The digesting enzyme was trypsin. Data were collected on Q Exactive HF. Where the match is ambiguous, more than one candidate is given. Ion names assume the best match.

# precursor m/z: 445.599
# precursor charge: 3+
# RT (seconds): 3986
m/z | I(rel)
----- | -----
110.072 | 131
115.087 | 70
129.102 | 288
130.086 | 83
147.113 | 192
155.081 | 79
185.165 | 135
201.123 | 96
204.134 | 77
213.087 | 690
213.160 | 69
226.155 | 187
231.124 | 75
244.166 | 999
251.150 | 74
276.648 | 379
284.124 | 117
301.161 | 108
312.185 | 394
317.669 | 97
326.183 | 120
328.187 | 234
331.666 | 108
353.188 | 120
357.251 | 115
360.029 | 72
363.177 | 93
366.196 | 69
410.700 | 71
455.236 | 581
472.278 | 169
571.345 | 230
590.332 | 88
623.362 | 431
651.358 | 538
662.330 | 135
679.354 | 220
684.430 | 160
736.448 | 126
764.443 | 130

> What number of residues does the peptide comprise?
The peptide has 13 residues.

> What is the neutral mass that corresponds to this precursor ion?
Result 1333.775 Da; calc: (m/z − 1.00728) × 3.

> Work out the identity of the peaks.
147.113 y(1); 244.166 y(2); 357.251 y(3); 472.278 y(4); 571.345 y(5); 684.430 y(6); 301.161 b(3); 455.236 b(5); 276.648 b(6)++; 651.358 b(7); 326.183 b(7)++; 764.443 b(8); 129.102 y(1)-H2O; 130.086 y(1)-NH3; 226.155 y(2)-H2O; 317.669 b(7)-NH3++; 623.362 a(7); 736.448 a(8); 155.081 internal PG; 185.165 internal VL-CO; 213.160 internal VL; 328.187 internal LVD

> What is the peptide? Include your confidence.
SGRPGPVLVDIPK
How sure: very strong
Could also be: none

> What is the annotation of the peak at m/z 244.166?
The peak at m/z 244.166 is assigned to y(2), which represents the last 2 residues (PK), charge 1+.

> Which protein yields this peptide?
Acetolactate synthase (ilvI, A0AAI8MKG4), residues 151 to 163 (not unique: other genes encoding it, 1).

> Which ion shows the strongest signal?
m/z 244.166, ion y(2), the last 2 residues (PK), charge 1+.

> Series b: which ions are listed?
b3, b5, b6, b7 and b8.